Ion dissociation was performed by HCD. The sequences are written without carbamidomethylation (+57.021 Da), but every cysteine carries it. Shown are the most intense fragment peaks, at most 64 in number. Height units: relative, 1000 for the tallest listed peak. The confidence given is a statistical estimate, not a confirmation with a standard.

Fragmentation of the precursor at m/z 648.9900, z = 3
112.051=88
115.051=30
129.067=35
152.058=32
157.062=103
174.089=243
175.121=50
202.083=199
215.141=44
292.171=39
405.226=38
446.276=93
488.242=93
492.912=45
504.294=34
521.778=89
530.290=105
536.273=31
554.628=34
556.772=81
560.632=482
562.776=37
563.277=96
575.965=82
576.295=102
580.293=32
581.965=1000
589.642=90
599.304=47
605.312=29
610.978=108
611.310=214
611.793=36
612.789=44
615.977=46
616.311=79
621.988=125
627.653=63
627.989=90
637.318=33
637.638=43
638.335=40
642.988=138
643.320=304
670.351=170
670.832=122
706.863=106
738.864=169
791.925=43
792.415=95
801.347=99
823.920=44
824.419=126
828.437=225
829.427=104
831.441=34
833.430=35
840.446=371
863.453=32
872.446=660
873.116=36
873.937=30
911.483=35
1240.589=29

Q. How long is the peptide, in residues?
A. 18 amino acid residues.

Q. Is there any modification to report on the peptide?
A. Yes, list oxidation on M10.

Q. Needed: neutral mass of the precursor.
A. Multiplying (m/z − 1.00728) by 3 gives a neutral mass of 1943.948 Da.

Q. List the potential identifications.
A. NSPGLHVQHM[+15.9949]GTSHGITR (confidence 0.99)

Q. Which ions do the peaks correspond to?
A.
174.089: a(2)
175.121: y(1)
202.083: b(2)
292.171: y(5) 2+
405.226: int. PGLH
446.276: y(4)
488.242: y(9) 2+
504.294: int. PGLHV
556.772: y(10) 2+
581.965: y(16) 3+
610.978: y(17) 3+
611.310: y(17) 3+ iso1
611.793: y(11)-H2O 2+
627.653: prec-CH4SO 3+
627.989: prec-CH4SO 3+ iso1
642.988: prec-H2O 3+
643.320: prec-NH3 3+
706.863: y(13)-CH4SO 2+
738.864: y(13) 2+
823.920: y(15) 2+
828.437: y(8)
833.430: b(8)
840.446: y(16)-CH4SO 2+
872.446: y(16) 2+
1240.589: y(11)